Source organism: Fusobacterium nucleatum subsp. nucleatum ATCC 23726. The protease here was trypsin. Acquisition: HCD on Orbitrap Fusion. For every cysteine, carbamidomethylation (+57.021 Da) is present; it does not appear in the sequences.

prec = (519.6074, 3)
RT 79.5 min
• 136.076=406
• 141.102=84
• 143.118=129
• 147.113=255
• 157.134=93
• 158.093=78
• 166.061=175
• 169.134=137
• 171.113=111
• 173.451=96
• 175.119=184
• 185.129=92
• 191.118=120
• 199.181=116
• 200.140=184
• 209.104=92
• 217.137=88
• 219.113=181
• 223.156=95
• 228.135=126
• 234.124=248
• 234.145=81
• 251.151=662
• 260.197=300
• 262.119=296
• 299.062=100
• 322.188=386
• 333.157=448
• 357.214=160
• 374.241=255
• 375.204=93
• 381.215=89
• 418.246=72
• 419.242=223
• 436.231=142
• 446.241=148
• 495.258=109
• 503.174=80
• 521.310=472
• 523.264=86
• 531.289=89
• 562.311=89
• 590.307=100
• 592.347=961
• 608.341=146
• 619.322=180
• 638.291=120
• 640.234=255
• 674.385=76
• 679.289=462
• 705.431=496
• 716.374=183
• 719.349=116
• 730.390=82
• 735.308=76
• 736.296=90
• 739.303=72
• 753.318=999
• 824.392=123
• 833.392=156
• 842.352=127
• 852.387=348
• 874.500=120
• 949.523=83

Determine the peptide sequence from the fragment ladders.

The precursor m/z of 519.6074 at charge 3+ translates to a neutral mass of 1555.800 Da.

The y series goes from the C-terminus, and its starting value is water plus a proton (19.018):
y1 147.113: +128.095 = K
y2 260.197: +113.084 = L/I
y3 374.241: +114.044 = N
y4 521.310: +147.069 = F
y5 592.347: +71.037 = A
y6 705.431: +113.084 = L/I
Gap from the last y ion to MH+: 851.38 = a gap (residues unknown)

Starting from a proton (1.007), the b series reads from the N-terminus:
b2 251.151: +250.144 = a mass that would fit H + L/I
b3 322.188: +71.037 = A
b4 436.231: +114.043 = N
b5 523.264: +87.033 = S
b6 638.291: +115.027 = D
b7 753.318: +115.027 = D
b8 852.387: +99.069 = V

Result: <250.144>ANSDDVLAFNLK, incomplete where a mass is shown. Each L may be isoleucine.

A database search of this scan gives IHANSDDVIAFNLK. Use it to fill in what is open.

IH accounts for the 250.144 gap (calc. 250.143).
Peptide mass: 1555.799 Da (calculated).

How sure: 99%
Peak annotations:
- y1, 147.113
- y2, 260.197
- y3, 374.241
- y4, 521.310
- y5, 592.347
- y6, 705.431
- b2, 251.151
- b3, 322.188
- b4, 436.231
- b5, 523.264
- b6, 638.291
- b7, 753.318
- b8, 852.387
- y3-NH3, 357.214
- b7-H2O, 735.308
- b7-NH3, 736.296
- a2, 223.156
- a8, 824.392
- int IA-CO, 157.134
- int IA, 185.129
- int AF-CO, 191.118
- int NL-CO, 200.140
- int HA, 209.104
- int AF, 219.113
- int NL, 228.135
- int FN-CO, 234.124
- int FN, 262.119
- int AFN, 333.157
- int FNL, 375.204
- int IAFN, 446.241